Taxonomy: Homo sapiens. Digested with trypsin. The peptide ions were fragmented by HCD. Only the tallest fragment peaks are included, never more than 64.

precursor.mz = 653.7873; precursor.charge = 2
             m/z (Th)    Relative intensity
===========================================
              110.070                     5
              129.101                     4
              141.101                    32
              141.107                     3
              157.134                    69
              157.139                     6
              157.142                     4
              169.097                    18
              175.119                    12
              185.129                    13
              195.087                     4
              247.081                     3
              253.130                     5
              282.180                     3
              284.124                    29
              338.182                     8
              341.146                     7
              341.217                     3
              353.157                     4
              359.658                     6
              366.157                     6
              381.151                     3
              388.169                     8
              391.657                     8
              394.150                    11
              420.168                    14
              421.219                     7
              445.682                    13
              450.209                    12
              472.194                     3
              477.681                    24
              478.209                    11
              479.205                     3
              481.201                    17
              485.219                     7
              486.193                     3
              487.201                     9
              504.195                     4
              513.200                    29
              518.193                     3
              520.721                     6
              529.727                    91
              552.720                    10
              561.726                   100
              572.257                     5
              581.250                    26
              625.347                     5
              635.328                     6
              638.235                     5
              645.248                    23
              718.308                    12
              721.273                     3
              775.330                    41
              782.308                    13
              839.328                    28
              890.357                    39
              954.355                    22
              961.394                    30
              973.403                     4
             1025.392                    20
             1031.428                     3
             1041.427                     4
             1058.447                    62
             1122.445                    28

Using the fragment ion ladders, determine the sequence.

The precursor at m/z 653.7873, charge 2+, has a neutral mass of 1305.560 Da.

For the y series, read from the C-terminus and start from water plus a proton (19.018):
y1 175.119: +156.101 = R
y2 338.182: +163.063 = Y
y3 485.219: +147.037 = M(+15.99)
y4 645.248: +160.029 = C(+57.02)
y5 782.308: +137.060 = H
y6 839.328: +57.020 = G
y7 954.355: +115.027 = D
y8 1025.392: +71.037 = A
y9 1122.445: +97.053 = P
Gap between the last y ion and the whole peptide (MH+): 184.12 = a mass that would fit A + L/I

In the b series, reading runs from the N-terminus and begins at a proton (1.007):
b2 185.129: +184.122 = a mass that would fit A + L/I
b3 282.180: +97.051 = P

Sequence with mass gaps: [gap 184.122]PADGHC(cam)M(ox)YR.

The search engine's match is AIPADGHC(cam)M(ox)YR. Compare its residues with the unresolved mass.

Gap 184.122 -> AI (184.121)
Calculated mass 1305.559 Da; observed 1305.560 Da.

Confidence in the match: 99%
Identified fragments: 175.119 -> y(1)+ | 338.182 -> y(2)+ | 485.219 -> y(3)+ | 645.248 -> y(4)+ | 782.308 -> y(5)+ | 391.657 -> y(5)++ | 839.328 -> y(6)+ | 420.168 -> y(6)++ | 954.355 -> y(7)+ | 477.681 -> y(7)++ | 1025.392 -> y(8)+ | 513.200 -> y(8)++ | 1122.445 -> y(9)+ | 561.726 -> y(9)++ | 185.129 -> b(2)+ | 282.180 -> b(3)+ | 421.219 -> y(3)-CH4SO+ | 581.250 -> y(4)-CH4SO+ | 718.308 -> y(5)-CH4SO+ | 359.658 -> y(5)-CH4SO++ | 775.330 -> y(6)-CH4SO+ | 388.169 -> y(6)-CH4SO++ | 890.357 -> y(7)-CH4SO+ | 445.682 -> y(7)-CH4SO++ | 961.394 -> y(8)-CH4SO+ | 481.201 -> y(8)-CH4SO++ | 504.195 -> y(8)-H2O++ | 1058.447 -> y(9)-CH4SO+ | 529.727 -> y(9)-CH4SO++ | 552.720 -> y(9)-H2O++ | 157.134 -> a(2)+ | 141.101 -> int(PA-CO) | 169.097 -> int(PA) | 195.087 -> int(GH) | 284.124 -> int(PAD) | 341.146 -> int(PADG) | 381.151 -> int(ADGH) | 638.235 -> int(PADGHC(cam)) | 110.070 -> Imm-H